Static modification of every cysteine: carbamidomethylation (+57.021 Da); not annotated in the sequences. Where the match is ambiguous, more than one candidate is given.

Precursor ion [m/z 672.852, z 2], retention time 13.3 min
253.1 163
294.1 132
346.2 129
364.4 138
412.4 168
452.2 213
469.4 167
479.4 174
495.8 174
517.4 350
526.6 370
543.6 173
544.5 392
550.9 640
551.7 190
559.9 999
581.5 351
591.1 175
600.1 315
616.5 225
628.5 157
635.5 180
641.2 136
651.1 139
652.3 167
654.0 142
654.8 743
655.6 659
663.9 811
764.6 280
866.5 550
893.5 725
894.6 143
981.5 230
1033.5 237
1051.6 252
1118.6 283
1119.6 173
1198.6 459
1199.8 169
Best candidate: LIHDREEGTFK (prob. 99%)
Mods: none; Chemical formula: C59H93N17O19; Calculated monoisotopic mass: 1343.6834 Da; Matched intensity: 60%; Backbone bonds with an ion: 9 of 10; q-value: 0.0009; Precursor neutral mass: 1343.689 Da; Stretches of unproven order: G8-T9
Peak annotations:
- 294.1: y_2 +FK
- 452.2: y_4 +GT
- 581.5: y_5 +E
- 866.5: y_7 +RE
- 981.5: y_8 +D
- 1118.6: y_9 +H
- 559.9: y_9^2
- 616.5: y_10^2 +I
- 364.4: b_3 +LIH
- 479.4: b_4 +D
- 635.5: b_5 +R
- 764.6: b_6 +E
- 893.5: b_7 +E
- 1051.6: b_9 +GT
- 526.6: b_9^2
- 1198.6: b_10 +F
- 600.1: b_10^2
- 346.2: b_3-H2O
- 1033.5: b_9-H2O
- 663.9: p-H2O^2
- 894.6: b_7 13C
- 1119.6: y_9 13C

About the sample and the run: Conditions of this sample: organism: Thraustochytrium sp; strain: ATCC 26185; material: cells; treatment: NaCl 0 g/L. Peptides were produced with trypsin as the protease. The peptide ions were fragmented by CID. The fragment scans are low resolution (about ±0.5 m/z).